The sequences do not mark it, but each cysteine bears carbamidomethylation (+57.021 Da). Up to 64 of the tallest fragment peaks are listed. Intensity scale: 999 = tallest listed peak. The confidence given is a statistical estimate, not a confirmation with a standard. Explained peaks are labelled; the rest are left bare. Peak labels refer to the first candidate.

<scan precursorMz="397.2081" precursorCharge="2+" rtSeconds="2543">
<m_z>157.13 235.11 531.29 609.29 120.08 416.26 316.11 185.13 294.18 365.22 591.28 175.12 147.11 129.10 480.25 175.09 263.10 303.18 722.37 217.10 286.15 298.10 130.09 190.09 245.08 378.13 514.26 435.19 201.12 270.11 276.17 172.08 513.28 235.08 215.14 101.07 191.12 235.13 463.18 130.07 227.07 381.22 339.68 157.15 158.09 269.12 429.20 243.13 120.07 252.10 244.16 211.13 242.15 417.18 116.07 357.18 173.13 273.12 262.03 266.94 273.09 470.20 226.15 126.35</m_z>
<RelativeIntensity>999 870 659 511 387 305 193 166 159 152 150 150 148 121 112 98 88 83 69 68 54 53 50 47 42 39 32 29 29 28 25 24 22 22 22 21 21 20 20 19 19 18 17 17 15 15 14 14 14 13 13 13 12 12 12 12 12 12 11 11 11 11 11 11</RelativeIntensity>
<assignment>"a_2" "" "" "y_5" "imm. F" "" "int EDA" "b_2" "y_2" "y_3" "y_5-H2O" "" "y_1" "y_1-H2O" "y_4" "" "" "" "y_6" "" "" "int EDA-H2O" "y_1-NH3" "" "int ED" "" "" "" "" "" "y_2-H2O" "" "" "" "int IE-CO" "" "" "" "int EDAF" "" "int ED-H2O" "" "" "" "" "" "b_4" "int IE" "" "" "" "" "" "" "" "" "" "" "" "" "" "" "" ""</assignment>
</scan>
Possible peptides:
1) AIEDAFK | confident
PTMs: none
Chemical formula: C36H56N8O12
Calculated monoisotopic mass: 792.4018 Da
Mass error: -0.2 ppm
Intensity explained: 53%
Backbone bonds with an ion: 6 of 6
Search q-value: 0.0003
From protein: V-type proton ATPase subunit F (AXG93_1842s1070, A0A176WFH7)
Observed mass: 792.402 Da

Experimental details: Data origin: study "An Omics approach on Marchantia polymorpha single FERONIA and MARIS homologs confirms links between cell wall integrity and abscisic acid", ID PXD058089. The biological source of the sample is Marchantia polymorpha. Peptides were produced with trypsin as the protease. For these measurements the instrument was Q Exactive Plus and fragmentation was done by HCD.